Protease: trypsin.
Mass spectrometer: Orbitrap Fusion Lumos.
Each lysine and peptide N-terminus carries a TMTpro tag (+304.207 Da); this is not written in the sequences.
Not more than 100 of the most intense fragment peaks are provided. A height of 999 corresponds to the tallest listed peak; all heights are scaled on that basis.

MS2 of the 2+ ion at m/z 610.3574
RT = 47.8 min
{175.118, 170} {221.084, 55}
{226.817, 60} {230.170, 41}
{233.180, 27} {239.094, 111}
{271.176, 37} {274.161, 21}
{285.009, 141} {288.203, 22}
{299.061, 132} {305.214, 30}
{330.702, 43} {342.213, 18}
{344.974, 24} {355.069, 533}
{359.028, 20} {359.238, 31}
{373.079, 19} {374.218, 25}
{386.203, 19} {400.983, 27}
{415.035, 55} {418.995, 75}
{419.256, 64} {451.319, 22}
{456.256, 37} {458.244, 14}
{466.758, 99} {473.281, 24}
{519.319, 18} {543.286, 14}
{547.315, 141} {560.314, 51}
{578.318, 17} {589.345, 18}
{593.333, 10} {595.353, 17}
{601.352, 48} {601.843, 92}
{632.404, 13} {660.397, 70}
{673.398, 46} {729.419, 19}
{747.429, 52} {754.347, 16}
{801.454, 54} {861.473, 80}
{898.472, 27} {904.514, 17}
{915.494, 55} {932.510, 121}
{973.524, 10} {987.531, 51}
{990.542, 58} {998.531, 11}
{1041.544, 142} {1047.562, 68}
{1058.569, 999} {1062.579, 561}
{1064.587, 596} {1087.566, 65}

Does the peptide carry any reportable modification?
Negative.

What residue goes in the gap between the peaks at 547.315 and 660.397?
The distance between the peaks is 113.082, which fits the residue mass of leucine or isoleucine (L/I), 113.084.

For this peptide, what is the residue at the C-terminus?
The residue is arginine (R).

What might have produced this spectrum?
NQLSNALR (confidence 99%)

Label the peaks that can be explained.
| m/z | ion |
|---|---|
| 175.118 | y1 |
| 271.176 | y2-NH3 |
| 288.203 | y2 |
| 305.214 | intact tag |
| 342.213 | y3-NH3 |
| 359.238 | y3 |
| 386.203 | internal LSNA |
| 419.256 | b1 |
| 456.256 | y4-NH3 |
| 473.281 | y4 |
| 519.319 | a2 |
| 543.286 | y5-NH3 |
| 547.315 | b2 |
| 560.314 | y5 |
| 601.352 | p-H2O++ |
| 601.843 | p-NH3++ |
| 632.404 | a3 |
| 660.397 | b3 |
| 673.398 | y6 |
| 729.419 | b4-H2O |
| 747.429 | b4 |
| 801.454 | y7 |
| 861.473 | b5 |
| 904.514 | a6 |
| 932.510 | b6 |

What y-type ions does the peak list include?
y1, y2, y3, y4, y5, y6 and y7.

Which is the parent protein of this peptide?
Tetratricopeptide repeat protein (Bd0831, Q6MPL8), residues 52 to 59.

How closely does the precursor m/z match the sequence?
With a calculated m/z of 610.3575, the error comes to -0.2 ppm.